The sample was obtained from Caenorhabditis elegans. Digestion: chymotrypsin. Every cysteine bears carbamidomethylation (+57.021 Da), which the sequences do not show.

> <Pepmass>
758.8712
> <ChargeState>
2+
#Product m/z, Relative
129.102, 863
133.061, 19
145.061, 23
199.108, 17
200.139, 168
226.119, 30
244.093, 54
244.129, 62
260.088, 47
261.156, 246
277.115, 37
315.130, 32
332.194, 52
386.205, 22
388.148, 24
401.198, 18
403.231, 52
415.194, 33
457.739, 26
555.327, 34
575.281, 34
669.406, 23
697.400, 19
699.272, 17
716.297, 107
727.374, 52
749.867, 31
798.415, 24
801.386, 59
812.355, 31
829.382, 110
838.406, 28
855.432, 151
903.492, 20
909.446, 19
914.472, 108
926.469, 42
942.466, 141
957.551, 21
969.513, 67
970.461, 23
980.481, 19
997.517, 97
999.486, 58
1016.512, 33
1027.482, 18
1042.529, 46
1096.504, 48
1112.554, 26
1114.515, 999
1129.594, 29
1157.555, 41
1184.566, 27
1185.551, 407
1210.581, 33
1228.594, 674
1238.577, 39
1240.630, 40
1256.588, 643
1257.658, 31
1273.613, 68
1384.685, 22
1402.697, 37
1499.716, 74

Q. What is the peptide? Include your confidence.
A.
* SGDQGDRLIGDAAKN (near certain, 99%)

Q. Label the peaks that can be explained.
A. 133.061 is y1 | 145.061 is b2 | 200.139 is internal AK | 244.093 is internal DQ | 244.129 is y2-NH3 | 260.088 is b3 | 261.156 is y2 | 315.130 is internal GDAA | 332.194 is y3 | 386.205 is y4-NH3 | 388.148 is b4 | 403.231 is y4 | 415.194 is b8²⁺ | 575.281 is y6 | 699.272 is b7-NH3 | 716.297 is b7 | 749.867 is precursor-H2O²⁺ | 801.386 is a8 | 812.355 is b8-NH3 | 829.382 is b8 | 914.472 is a9 | 942.466 is b9 | 957.551 is y9 | 999.486 is b10 | 1096.504 is b11-H2O | 1114.515 is b11 | 1129.594 is y11 | 1157.555 is a12 | 1185.551 is b12 | 1228.594 is a13 | 1238.577 is b13-H2O | 1240.630 is y12-NH3 | 1256.588 is b13 | 1257.658 is y12 | 1384.685 is b14